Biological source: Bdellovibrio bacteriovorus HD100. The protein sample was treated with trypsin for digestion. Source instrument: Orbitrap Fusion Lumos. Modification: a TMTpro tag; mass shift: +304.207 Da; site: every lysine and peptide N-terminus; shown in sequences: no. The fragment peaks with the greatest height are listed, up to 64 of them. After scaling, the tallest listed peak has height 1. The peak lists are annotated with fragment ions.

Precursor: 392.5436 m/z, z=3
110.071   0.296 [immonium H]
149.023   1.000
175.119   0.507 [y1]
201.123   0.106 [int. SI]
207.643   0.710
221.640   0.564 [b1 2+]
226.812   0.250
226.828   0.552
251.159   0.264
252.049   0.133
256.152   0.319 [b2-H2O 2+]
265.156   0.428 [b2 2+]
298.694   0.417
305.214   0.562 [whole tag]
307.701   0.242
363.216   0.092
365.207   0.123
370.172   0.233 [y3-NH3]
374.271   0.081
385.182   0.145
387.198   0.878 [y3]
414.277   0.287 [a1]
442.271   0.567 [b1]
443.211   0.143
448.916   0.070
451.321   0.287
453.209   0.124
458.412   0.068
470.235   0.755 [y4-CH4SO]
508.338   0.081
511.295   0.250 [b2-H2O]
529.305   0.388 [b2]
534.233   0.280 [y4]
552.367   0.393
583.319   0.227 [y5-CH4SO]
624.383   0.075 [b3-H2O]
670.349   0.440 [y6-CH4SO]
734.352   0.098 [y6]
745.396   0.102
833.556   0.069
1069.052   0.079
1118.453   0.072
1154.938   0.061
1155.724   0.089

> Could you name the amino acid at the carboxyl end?
The residue is arginine (R).

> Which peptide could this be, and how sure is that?
HSIM[+15.9949]PDR (0.95)

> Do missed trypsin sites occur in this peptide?
No missed sites.

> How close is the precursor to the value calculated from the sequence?
Error in ppm: 0.0 (calculated m/z 392.5436).

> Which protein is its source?
UDP-N-acetylglucosamine 1-carboxyvinyltransferase (murA, Q6MRK7), residues 223 to 229.

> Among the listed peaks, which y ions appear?
y1, y3, y4 and y6.